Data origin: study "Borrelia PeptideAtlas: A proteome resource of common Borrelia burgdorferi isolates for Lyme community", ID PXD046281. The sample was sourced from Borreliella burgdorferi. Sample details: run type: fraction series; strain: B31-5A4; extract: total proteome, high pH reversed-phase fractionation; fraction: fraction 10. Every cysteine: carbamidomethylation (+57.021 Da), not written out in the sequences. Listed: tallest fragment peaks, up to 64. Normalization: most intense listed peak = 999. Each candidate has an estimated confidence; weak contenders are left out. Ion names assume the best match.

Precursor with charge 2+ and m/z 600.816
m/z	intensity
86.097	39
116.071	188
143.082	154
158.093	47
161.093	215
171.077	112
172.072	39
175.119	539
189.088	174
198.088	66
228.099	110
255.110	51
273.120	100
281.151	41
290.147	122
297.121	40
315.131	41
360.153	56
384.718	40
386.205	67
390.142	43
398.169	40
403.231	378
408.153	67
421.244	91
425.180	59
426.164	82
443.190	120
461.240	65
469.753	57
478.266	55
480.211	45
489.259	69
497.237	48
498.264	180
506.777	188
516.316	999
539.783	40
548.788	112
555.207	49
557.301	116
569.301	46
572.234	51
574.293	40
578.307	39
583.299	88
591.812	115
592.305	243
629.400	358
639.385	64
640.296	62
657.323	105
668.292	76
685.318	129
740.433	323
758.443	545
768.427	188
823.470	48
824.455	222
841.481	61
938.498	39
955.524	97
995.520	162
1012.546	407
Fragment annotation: none made
ID: unknown